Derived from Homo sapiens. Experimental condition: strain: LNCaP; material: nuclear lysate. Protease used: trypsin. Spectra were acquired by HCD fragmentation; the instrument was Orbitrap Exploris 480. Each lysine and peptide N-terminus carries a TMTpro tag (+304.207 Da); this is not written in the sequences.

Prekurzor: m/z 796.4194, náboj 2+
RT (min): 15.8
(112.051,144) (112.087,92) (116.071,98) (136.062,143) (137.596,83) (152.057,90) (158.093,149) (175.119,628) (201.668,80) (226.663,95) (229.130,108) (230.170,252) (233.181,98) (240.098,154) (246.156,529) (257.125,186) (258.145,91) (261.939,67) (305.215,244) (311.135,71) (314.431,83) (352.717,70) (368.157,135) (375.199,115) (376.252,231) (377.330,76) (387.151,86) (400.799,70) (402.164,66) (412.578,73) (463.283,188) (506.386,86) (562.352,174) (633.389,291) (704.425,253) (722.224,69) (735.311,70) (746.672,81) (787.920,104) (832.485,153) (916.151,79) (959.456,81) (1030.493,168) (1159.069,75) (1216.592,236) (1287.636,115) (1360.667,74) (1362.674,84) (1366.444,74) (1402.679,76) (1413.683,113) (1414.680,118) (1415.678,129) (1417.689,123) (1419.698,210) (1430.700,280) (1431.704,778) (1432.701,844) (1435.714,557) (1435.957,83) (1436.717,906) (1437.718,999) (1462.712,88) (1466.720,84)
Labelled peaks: 175.119 = y1 +R; 246.156 = y2 +A; 375.199 = y3 +E; 959.456 = y8; 1030.493 = y9 +A; 1216.592 = y11 +SV; 376.252 = b1 +A; 463.283 = b2 +S; 562.352 = b3 +V; 633.389 = b4 +A; 704.425 = b5 +A; 832.485 = b6 +Q; 158.093 = y1-NH3; 229.130 = y2-NH3; 258.145 = int SVA; 387.151 = int QEE; 112.087 = immonium R-NH3; 305.215 = whole tag
Best candidate: ASVAAQQQEEAR 99%
Molecular formula: C59[13C]7H111N19[15N]2O24; Theoretical neutral mass: 1590.8286 Da; Precursor mass error: -2.8 ppm; Matched intensity: 31%; Cleavages seen: 9 of 11; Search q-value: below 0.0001; Protein: E3 ubiquitin-protein ligase ZNF598 (ZNF598, Q86UK7); Protein positions: 351-362; Protein's organism: Homo sapiens